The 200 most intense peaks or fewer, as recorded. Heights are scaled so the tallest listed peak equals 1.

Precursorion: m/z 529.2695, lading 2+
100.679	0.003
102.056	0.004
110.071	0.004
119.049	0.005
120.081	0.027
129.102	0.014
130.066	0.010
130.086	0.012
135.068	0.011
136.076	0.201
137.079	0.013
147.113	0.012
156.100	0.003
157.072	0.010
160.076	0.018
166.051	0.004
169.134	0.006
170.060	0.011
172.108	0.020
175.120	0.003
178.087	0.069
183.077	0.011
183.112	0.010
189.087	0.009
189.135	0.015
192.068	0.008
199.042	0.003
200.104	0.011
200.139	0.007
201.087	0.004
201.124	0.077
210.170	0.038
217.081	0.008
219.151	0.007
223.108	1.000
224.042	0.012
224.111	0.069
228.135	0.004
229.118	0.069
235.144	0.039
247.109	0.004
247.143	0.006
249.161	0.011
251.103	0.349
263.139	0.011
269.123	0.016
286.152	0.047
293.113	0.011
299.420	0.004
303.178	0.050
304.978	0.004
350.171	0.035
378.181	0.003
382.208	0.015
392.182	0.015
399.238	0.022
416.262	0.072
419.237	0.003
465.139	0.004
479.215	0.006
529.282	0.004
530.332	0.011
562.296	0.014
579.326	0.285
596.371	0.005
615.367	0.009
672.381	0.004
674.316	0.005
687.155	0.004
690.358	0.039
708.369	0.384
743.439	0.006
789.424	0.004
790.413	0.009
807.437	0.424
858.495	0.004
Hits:
* SYVEYLNR[Methyl] | 90%
Mods: methylation on R8; Molecular formula: C48H72N12O15; Error: +0.4 ppm; Intensity explained: 88%; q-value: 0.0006
Assignments:
a(2) 223.108
y(6) 807.437
y(5) 708.369
b(2) 251.103
y(4) 579.326
immonium Y 136.076
VE-CO internal 201.124
y(3) 416.262
VE internal 229.118
a(2)+i 224.111
y(2) 303.178
y(2)-NH3 286.152
YV-CO internal 235.144
y(5)-H2O 690.358
b(3) 350.171
y(3)-NH3 399.238
y(1)-NH3 172.108
YVE internal 392.182
y(1) 189.135
y(4)-NH3 562.296
immonium Y+i 137.079
EY internal 293.113
YV internal 263.139
y(6)-NH3 790.413
LN-CO internal 200.139
b(4) 479.215
LN internal 228.135
y(6)-H2O 789.424
immonium E 102.056

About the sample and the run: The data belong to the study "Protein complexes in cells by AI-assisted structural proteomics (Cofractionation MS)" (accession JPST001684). The sample comes from Bacillus subtilis subsp. subtilis str. 168. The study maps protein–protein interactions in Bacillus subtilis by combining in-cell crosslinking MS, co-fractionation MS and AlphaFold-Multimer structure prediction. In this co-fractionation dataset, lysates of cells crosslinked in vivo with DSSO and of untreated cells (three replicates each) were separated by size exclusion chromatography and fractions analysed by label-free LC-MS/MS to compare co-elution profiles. The sample: strain: 168. Protease for the digest: trypsin. The instrument in this experiment was Q Exactive.